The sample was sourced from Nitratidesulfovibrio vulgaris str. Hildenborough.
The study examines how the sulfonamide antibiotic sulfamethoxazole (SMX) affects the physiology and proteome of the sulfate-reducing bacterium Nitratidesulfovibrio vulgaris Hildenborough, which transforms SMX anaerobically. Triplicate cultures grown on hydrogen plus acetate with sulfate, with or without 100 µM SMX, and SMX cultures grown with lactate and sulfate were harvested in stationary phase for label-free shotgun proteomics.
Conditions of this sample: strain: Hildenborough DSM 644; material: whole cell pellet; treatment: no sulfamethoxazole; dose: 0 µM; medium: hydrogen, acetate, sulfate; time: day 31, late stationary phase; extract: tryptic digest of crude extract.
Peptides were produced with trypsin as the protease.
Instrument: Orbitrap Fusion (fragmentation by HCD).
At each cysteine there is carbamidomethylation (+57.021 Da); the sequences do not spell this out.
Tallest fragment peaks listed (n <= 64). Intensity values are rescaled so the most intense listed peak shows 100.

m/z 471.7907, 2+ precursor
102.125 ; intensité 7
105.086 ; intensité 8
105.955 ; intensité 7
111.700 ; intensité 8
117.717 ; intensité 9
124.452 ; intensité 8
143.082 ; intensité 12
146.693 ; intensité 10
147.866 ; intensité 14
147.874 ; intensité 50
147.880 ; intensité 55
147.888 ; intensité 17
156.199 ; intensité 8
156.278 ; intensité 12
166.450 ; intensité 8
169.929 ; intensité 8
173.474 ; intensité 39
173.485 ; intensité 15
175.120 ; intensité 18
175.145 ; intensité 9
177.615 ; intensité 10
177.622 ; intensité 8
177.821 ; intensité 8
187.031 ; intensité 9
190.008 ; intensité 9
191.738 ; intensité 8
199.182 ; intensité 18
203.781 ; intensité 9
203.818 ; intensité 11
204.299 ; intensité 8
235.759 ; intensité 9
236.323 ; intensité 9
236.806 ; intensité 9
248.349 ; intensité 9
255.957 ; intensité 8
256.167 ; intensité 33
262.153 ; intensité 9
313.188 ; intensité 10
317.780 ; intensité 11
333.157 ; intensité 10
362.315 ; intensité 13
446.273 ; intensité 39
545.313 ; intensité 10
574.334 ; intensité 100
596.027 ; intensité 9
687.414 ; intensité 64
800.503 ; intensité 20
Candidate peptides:
1. AALIQALSR | 0.99
Modifications: none; Elemental formula: C41H75N13O12; Precursor error: +1.1 ppm; Protein match: endopeptidase La (DVU_1893, Q72AU7); Position in protein: 117-125; Protein's organism: Nitratidesulfovibrio vulgaris; Neutral mass: 941.567 Da; Residues the ladder does not order: A6-L7
Explained peaks:
175.120 → y1+
262.153 → y2+
446.273 → y4+
574.334 → y5+
687.414 → y6+
800.503 → y7+
143.082 → b2+
256.167 → b3+
313.188 → internal-IQA